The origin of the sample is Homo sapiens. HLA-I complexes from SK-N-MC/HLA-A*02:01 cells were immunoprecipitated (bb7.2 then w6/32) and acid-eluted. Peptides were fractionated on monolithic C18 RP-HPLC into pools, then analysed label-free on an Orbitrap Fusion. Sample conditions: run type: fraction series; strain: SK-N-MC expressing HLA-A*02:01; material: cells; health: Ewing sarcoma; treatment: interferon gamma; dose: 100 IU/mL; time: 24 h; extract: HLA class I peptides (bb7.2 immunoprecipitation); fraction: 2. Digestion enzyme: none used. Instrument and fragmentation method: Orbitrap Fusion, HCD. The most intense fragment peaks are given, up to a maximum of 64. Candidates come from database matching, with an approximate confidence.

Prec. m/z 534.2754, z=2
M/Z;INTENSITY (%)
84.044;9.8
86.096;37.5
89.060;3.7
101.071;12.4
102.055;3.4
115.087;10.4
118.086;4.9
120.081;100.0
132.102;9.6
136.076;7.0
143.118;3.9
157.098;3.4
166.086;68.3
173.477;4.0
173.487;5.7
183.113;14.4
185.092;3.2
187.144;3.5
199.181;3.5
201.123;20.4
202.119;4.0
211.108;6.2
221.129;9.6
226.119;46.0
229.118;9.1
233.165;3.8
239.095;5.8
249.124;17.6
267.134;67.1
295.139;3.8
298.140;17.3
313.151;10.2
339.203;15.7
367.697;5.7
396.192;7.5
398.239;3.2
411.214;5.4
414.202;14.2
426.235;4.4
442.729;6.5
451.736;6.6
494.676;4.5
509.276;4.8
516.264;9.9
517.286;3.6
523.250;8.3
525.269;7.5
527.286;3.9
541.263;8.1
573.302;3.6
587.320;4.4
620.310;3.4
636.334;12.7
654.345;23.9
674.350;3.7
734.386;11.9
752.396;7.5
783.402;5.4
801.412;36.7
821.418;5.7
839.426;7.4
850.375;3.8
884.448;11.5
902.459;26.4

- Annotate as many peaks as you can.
  m/z 166.086: y1 +F
m/z 267.134: y2 +T
m/z 414.202: y3 +F
m/z 527.286: y4 +L
m/z 752.396: y6 +PQ
m/z 839.426: y7 +S
m/z 229.118: b2 +EV
m/z 541.263: b5 +SPQ
m/z 654.345: b6 +L
m/z 801.412: b7 +F
m/z 902.459: b8 +T
m/z 249.124: y2-H2O
m/z 396.192: y3-H2O
m/z 509.276: y4-H2O
m/z 734.386: y6-H2O
m/z 821.418: y7-H2O
m/z 211.108: b2-H2O
m/z 298.140: b3-H2O
m/z 523.250: b5-H2O
m/z 636.334: b6-H2O
m/z 783.402: b7-H2O
m/z 884.448: b8-H2O
m/z 102.055: a1
m/z 201.123: a2
m/z 525.269: parent-H2O^2+
m/z 157.098: internal SP-CO
m/z 185.092: internal SP
m/z 226.119: internal PQ
m/z 295.139: internal SPQ-H2O
m/z 313.151: internal SPQ
m/z 339.203: internal PQL
m/z 426.235: internal SPQL
m/z 587.320: internal PQLFT
m/z 84.044: imm(E-H2O)
m/z 86.096: imm(L/I)
m/z 101.071: imm(Q)
m/z 120.081: imm(F)

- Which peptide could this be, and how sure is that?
  EVSPQLFTF 99%

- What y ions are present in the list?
  y1, y2, y3, y4, y6 and y7.